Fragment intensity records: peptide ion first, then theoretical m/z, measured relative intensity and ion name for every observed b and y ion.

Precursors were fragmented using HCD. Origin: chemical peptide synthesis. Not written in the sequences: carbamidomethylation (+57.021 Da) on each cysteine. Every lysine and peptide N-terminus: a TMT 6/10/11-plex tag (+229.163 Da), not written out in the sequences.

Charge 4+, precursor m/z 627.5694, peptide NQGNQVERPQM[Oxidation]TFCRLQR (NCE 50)
```
175.119 | 1.00 y1+
286.685 | 0.05 y4++
303.178 | 0.13 y2+
344.213 | 0.58 b1+
416.262 | 0.19 y3+
440.235 | 0.27 y6++
472.272 | 0.28 b2+
529.293 | 0.32 b3+
578.307 | 0.04 b8++
626.833 | 0.03 b9++
643.336 | 0.37 b4+
690.863 | 0.04 b10++
732.393 | 0.03 y5+
771.395 | 0.21 b5+
870.463 | 0.11 b6+
879.462 | 0.03 y6+
999.506 | 0.11 b7+
1018.499 | 0.04 y16++
1046.504 | 0.12 b15++
```

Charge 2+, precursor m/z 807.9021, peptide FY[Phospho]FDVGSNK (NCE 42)
```
376.276 | 1.00 y1+
377.239 | 0.37 b1+
490.319 | 0.14 y2+
577.351 | 0.12 y3+
620.268 | 0.17 b2+
634.372 | 0.25 y4+
733.441 | 0.20 y5+
767.337 | 0.04 b3+
848.468 | 0.08 y6+
882.364 | 0.44 b4+
981.432 | 0.05 b5+
995.536 | 0.06 y7+
1038.453 | 0.05 b6+
1239.528 | 0.03 b8+
```

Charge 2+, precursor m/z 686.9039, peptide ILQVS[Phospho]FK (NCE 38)
```
343.254 | 1.00 b1+
376.276 | 0.31 y1+
456.338 | 0.53 b2+
523.344 | 0.28 y2+
584.397 | 0.47 b3+
683.465 | 0.13 b4+
690.343 | 0.01 y3+
```

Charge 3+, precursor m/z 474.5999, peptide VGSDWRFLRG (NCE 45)
```
232.140 | 0.13 y2+
324.701 | 0.15 y5++
329.239 | 0.38 b1+
345.224 | 0.21 y3+
386.260 | 0.29 b2+
417.740 | 1.00 y6++
465.753 | 0.16 b6++
473.292 | 0.31 b3+
475.254 | 0.04 y7++
492.293 | 0.85 y4+
547.281 | 0.04 y9++
588.319 | 0.99 b4+
774.398 | 0.03 b5+
```

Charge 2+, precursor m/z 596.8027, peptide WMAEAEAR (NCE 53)
```
175.119 | 1.00 y1+
246.156 | 0.86 y2+
416.250 | 0.45 b1+
446.236 | 0.10 y4+
547.290 | 0.34 b2+
618.327 | 0.23 b3+
646.315 | 0.02 y6+
747.370 | 0.18 b4+
777.356 | 0.02 y7+
818.407 | 0.02 b5+
```